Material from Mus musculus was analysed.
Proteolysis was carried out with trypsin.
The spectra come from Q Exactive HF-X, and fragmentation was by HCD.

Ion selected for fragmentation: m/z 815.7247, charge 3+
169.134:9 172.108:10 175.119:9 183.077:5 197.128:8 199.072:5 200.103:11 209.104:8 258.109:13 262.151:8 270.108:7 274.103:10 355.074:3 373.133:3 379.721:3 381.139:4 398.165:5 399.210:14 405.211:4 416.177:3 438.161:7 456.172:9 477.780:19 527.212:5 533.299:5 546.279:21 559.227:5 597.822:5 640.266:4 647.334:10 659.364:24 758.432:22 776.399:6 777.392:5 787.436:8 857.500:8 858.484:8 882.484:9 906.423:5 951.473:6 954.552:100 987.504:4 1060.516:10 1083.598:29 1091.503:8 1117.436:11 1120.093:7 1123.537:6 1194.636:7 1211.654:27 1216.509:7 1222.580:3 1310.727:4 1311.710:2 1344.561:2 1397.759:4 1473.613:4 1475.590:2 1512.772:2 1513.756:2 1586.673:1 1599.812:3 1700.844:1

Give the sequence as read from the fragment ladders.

Since the precursor at m/z 815.7247 has charge 3+, its neutral mass is 2444.152 Da.

Reading the y ions from the C-terminus, with water plus a proton (19.018) as the start:
y1 175.119: +156.101 = R
y2 262.151: +87.032 = S
y3 399.210: +137.059 = H
y4 546.279: +147.069 = F
y5 659.364: +113.085 = L/I
y6 758.432: +99.068 = V
y7 857.500: +99.068 = V
y8 954.552: +97.052 = P
y9 1083.598: +129.046 = E
y10 1211.654: +128.056 = Q
y11 1310.727: +99.073 = V
y12 1397.759: +87.032 = S
y13 1512.772: +115.013 = D
y14 1599.812: +87.040 = S
Mass difference, last y ion to MH+: 845.35 = a stretch of undetermined residues

b-ion series, N-terminus onward, starting at 1.007 (a proton):
b2 200.103: +199.096 = a gap (could be A + Q, in either order)
b4 416.177: +216.074 = a gap (could be C + L/I, or D + T, or E + S, in either order)

Across the two ladders, b 416.177 to the complement of y 1599.812: 430.18 = a stretch of undetermined residues

These steps get as far as {199.096}{216.074}{430.18}SDSVQEPVVLFHSR, leaving the gaps open. Leu and Ile weigh the same, so both are written L.

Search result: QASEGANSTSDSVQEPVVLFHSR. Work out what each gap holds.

QA accounts for the 199.096 gap (calc. 199.096).
SE accounts for the 216.074 gap (calc. 216.075).
GANST accounts for the 430.18 gap (calc. 430.181).
Total: 2444.157 Da calculated, 2444.152 Da from the precursor.

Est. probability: 0.99
Interpreted peaks:
ion	m/z
y8+	954.552
y9+	1083.598
y10+	1211.654
y5+	659.364
y6+	758.432
y4+	546.279
y8++	477.780
y3+	399.210
int(QE)	258.109
b12-H2O+	1117.436
b2+	200.103
a2+	172.108
int(SEG)	274.103
y1+	175.119
int(PV-CO)	169.134
b5-NH3+	456.172
y7+	857.500
int(PV)	197.128
y2+	262.151
y10-NH3+	1194.636
b13-H2O+	1216.509
b3-NH3+	270.108
y21++	1123.537
y17++	951.473
y10-NH3++	597.822
b4-H2O+	398.165
b2-NH3+	183.077
y9-H2O++	533.299
b6-NH3+	527.212
b15-H2O+	1473.613
y12+	1397.759
b7-H2O+	640.266
y11+	1310.727
y14+	1599.812
y6++	379.721
b4+	416.177
b14-H2O+	1344.561
y13+	1512.772